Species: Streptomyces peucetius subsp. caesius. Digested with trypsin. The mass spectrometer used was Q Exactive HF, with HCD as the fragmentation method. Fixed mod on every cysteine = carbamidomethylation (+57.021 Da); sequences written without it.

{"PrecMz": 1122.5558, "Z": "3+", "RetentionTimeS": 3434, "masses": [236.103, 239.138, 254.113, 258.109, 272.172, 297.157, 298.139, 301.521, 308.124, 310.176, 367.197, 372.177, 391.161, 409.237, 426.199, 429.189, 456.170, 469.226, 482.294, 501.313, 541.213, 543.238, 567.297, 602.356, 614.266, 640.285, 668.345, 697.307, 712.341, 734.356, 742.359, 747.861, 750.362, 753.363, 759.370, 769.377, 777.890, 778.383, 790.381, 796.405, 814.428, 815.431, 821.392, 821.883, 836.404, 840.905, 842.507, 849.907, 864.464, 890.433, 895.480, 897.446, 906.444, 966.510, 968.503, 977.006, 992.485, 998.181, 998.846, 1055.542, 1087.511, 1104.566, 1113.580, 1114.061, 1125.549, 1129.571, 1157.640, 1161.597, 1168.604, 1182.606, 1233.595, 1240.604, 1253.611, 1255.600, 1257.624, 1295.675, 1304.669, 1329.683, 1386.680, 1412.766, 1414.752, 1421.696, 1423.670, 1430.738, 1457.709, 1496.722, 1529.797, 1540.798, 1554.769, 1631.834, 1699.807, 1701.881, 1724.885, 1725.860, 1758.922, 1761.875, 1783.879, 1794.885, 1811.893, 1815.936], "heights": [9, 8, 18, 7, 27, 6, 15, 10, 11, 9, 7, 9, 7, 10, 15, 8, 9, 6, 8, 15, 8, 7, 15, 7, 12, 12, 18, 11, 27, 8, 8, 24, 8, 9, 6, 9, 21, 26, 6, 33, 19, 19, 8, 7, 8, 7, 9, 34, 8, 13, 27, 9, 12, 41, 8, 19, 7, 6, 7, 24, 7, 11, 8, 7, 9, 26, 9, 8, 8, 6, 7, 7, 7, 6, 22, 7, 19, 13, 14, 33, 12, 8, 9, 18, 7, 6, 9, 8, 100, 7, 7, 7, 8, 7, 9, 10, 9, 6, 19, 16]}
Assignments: y_2 +PR = 272.172, y_3 +H = 409.237, y_5 +GT = 567.297, y_6 +T = 668.345, y_7 +Q = 796.405, y_8 +V = 895.480, y_9 +A = 966.510, y_10 +Y = 1129.571, y_11 +Q = 1257.624, y_12 +E = 1386.680, y_13 +A = 1457.709, y_14 +P = 1554.769, y_14(2+) = 777.890, y_16 +GL = 1724.885, b_5 = 541.213, b_6 +V = 640.285, b_7 +L = 753.363, b_8 +H = 890.433, b_10 +TL = 1104.566, b_11 +G = 1161.597, b_13 +FD = 1423.670, b_13(2+) = 712.341, b_14(2+) +A = 747.861, b_15(2+) +F = 821.392, b_16(2+) +G = 849.907, b_17 +L = 1811.893, b_17(2+) = 906.444, y_7-H2O = 778.383, y_11-NH3 = 1240.604, y_14-NH3(2+) = 769.377, y_28-H2O(2+) = 1529.797, b_16-H2O(2+) = 840.905, b_17-NH3 = 1794.885, b_17-H2O(2+) = 897.446, int. EQ = 258.109, int. PAE = 298.139, int. GFDA = 391.161, int. PAEQ = 426.199
Best candidate: MTGHNVLHTLGFDAFGLPAEQYAVQTGTHPR (confidence 99%)
Elemental formula: C150H225N43O44S; Calculated monoisotopic mass: 3364.6411 Da; Matched intensity: 52%; Backbone bonds with an ion: 22 of 30; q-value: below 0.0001; Precursor neutral mass: 3364.646 Da; Order not shown by the fragments: M1-N5, T9-L10, F12-D13, G27-T28, P30-R31